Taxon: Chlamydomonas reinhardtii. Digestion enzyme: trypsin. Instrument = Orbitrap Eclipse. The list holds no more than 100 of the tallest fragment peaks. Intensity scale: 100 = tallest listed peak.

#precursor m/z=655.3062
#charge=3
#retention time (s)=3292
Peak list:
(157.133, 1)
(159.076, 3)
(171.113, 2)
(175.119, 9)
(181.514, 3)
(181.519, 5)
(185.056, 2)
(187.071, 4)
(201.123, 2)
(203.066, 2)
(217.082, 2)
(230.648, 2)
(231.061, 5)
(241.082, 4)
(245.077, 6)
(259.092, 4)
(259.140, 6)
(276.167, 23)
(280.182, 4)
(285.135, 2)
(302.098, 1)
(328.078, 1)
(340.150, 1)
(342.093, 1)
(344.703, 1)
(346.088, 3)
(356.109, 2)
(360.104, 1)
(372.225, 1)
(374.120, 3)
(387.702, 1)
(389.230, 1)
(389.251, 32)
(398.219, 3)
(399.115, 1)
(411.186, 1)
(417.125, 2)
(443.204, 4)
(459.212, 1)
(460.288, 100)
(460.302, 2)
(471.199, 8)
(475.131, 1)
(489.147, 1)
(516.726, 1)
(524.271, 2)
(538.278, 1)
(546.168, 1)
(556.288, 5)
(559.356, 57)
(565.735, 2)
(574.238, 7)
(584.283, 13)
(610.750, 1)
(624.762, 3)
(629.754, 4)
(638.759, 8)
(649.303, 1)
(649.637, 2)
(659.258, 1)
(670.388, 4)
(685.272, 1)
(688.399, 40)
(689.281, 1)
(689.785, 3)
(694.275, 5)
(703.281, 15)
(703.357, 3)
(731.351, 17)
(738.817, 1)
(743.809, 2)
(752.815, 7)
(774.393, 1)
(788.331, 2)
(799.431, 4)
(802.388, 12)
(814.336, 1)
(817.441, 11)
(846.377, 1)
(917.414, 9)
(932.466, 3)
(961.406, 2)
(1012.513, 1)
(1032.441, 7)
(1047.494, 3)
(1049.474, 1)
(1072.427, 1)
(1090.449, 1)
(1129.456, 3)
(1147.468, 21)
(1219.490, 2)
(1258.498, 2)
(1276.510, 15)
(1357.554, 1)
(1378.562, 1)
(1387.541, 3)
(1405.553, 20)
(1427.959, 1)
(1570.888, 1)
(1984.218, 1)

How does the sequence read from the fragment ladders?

The 3+ precursor at m/z 655.3062 corresponds to a neutral mass of 1962.897 Da.

Starting from water plus a proton (19.018), the y series reads from the C-terminus:
y1 175.119: +156.101 = R
y2 276.167: +101.048 = T
y3 389.251: +113.084 = L/I
y4 460.288: +71.037 = A
y5 559.356: +99.068 = V
y6 688.399: +129.043 = E
y7 817.441: +129.042 = E
y8 932.466: +115.025 = D
y9 1047.494: +115.028 = D
From the final y ion to the full peptide (MH+): 916.41 = an unassigned stretch

The b series is read from the N-terminus and starts from a proton (1.007):
b ion 187.071: +186.064 = a gap that fits W, or A + D, or E + G (order open)
b ion 471.199: +284.128 = a gap that fits F + H (order open)
b ion 584.283: +113.084 = L/I
b ion 731.351: +147.068 = F
b ion 802.388: +71.037 = A
b ion 917.414: +115.026 = D
b ion 1032.441: +115.027 = D
b ion 1147.468: +115.027 = D
b ion 1276.510: +129.042 = E
b ion 1405.553: +129.043 = E

Result: <gap 186.064><gap 284.128>LFADDDEEVALTR, incomplete where a mass is shown. L stands for leucine or isoleucine, which have the same mass.

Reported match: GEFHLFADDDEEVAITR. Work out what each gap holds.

GE weighs 186.064, for the gap of 186.064.
FH weighs 284.127, for the gap of 284.128.
Whole peptide: calculated 1962.896 Da, measured 1962.897.

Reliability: 0.99
Peaks accounted for: {"y1": 175.119, "y2": 276.167, "y3": 389.251, "y4": 460.288, "y4^2": 230.648, "y5": 559.356, "y5^2": 280.182, "y6": 688.399, "y6^2": 344.703, "y7": 817.441, "y8": 932.466, "y9": 1047.494, "b2": 187.071, "b4": 471.199, "b5": 584.283, "b6": 731.351, "b7": 802.388, "b8": 917.414, "b8^2": 459.212, "b9": 1032.441, "b9^2": 516.726, "b10": 1147.468, "b10^2": 574.238, "b11": 1276.510, "b11^2": 638.759, "b12": 1405.553, "b12^2": 703.281, "b13^2": 752.815, "b14^2": 788.331, "y2-17": 259.140, "y3-17": 372.225, "y6-18": 670.388, "y7-18": 799.431, "b10-18": 1129.456, "b11-18": 1258.498, "b11-18^2": 629.754, "b12-18": 1387.541, "b12-18^2": 694.275, "b13-18^2": 743.809, "a2": 159.076, "a4": 443.204, "a5": 556.288, "a6": 703.357, "a7": 774.393, "parent-18^3": 649.303, "VA internal": 171.113, "DD-28 internal": 203.066, "DE-28 internal": 217.082, "DD internal": 231.061, "EE-18 internal": 241.082, "DE internal": 245.077, "EE internal": 259.092, "FH internal": 285.135, "ADD internal": 302.098, "DDE-18 internal": 342.093, "DDD internal": 346.088, "DEE-18 internal": 356.109, "DDE internal": 360.104, "DEE internal": 374.120, "FHL internal": 398.219, "ADDD internal": 417.125, "DDDE internal": 475.131, "DDEE internal": 489.147, "parent-18^3+i": 649.637}